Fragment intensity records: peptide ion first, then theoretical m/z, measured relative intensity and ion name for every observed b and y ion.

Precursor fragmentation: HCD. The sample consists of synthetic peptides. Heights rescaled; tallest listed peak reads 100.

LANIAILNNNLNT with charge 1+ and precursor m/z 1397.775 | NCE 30
483.2926, Intensität 100 [b5]
299.1714, Intensität 60 [b3]
596.3766, Intensität 60 [b6]
412.2554, Intensität 44 [b4]
709.4607, Intensität 15 [b7]
185.1284, Intensität 10 [b2]
802.4053, Intensität 7 [y7]
823.5036, Intensität 7 [b8]
937.5466, Intensität 6 [b9]
1051.5895, Intensität 6 [b10]
1164.6736, Intensität 5 [b11]
575.2784, Intensität 3 [y5]
689.3213, Intensität 3 [y6]
915.4894, Intensität 3 [y8]
234.1084, Intensität 2 [y2]
461.2354, Intensität 2 [y4]

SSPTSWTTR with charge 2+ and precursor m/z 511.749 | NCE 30
424.7167, Intensität 100 [y7²⁺]
848.4261, Intensität 50 [y7]
650.3256, Intensität 45 [y5]
751.3734, Intensität 36 [y6]
563.2936, Intensität 23 [y4]
175.0713, Intensität 15 [b2]
377.2143, Intensität 14 [y3]
175.1190, Intensität 7 [y1]
468.2327, Intensität 4 [y8²⁺]
276.1666, Intensität 2 [y2]

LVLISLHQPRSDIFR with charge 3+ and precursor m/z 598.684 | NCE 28
791.4467, Intensität 100 [y13²⁺]
678.3625, Intensität 72 [y11²⁺]
734.9046, Intensität 51 [y12²⁺]
213.1598, Intensität 33 [b2]
326.2438, Intensität 16 [b3]
578.3045, Intensität 15 [y9²⁺]
634.8466, Intensität 10 [y10²⁺]
840.9808, Intensität 7 [y14²⁺]
435.2714, Intensität 5 [y3]
509.7751, Intensität 5 [y8²⁺]
445.7458, Intensität 4 [y7²⁺]
175.1190, Intensität 3 [y1]
439.3279, Intensität 1 [b4]
680.3908, Intensität 1 [b12²⁺]

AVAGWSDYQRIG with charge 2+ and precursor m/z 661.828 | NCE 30
838.4053, Intensität 100 [y7]
171.1128, Intensität 62 [b2]
1152.5432, Intensität 56 [y10]
1081.5061, Intensität 45 [y9]
751.3734, Intensität 26 [y6]
636.3464, Intensität 25 [y5]
1024.4846, Intensität 22 [y8]
242.1499, Intensität 14 [b3]
345.2245, Intensität 14 [y3]
299.1714, Intensität 12 [b4]
473.2831, Intensität 12 [y4]
485.2507, Intensität 6 [b5]
512.7460, Intensität 6 [y8²⁺]
567.7700, Intensität 4 [b10²⁺]
576.7753, Intensität 4 [y10²⁺]
189.1234, Intensität 3 [y2]
1134.5327, Intensität 3 [b10]
541.2567, Intensität 2 [y9²⁺]
572.2827, Intensität 2 [b6]

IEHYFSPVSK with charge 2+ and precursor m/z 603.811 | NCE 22
482.7480, Intensität 100 [y8²⁺]
380.1928, Intensität 15 [b3]
547.2693, Intensität 15 [y9²⁺]
827.4298, Intensität 15 [y7]
664.3665, Intensität 12 [y6]
234.1448, Intensität 8 [y2]
543.2562, Intensität 8 [b4]
243.1339, Intensität 4 [b2]
517.2980, Intensität 4 [y5]
964.4887, Intensität 4 [y8]

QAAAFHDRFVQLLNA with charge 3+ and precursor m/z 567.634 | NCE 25
692.8597, Intensität 100 [b12²⁺]
636.3176, Intensität 61 [b11²⁺]
204.0979, Intensität 44 [y2]
749.4017, Intensität 34 [b13²⁺]
806.4232, Intensität 9 [b14²⁺]
572.2883, Intensität 8 [b10²⁺]
317.1819, Intensität 5 [y3]
200.1030, Intensität 3 [b2]
271.1401, Intensität 2 [b3]
430.2660, Intensität 2 [y4]
522.7542, Intensität 2 [b9²⁺]
751.3992, Intensität 2 [y13²⁺]

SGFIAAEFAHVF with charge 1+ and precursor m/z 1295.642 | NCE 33
402.2136, Intensität 100 [y3]
1031.4945, Intensität 90 [b10]
292.1292, Intensität 75 [b3]
676.3301, Intensität 61 [b7]
476.2504, Intensität 59 [b5]
547.2875, Intensität 48 [b6]
823.3985, Intensität 48 [b8]
894.4356, Intensität 40 [b9]
405.2133, Intensität 38 [b4]
1130.5629, Intensität 34 [b11]
473.2507, Intensität 24 [y4]
620.3191, Intensität 21 [y5]
265.1547, Intensität 11 [y2]
749.3617, Intensität 10 [y6]
820.3988, Intensität 10 [y7]
891.4359, Intensität 10 [y8]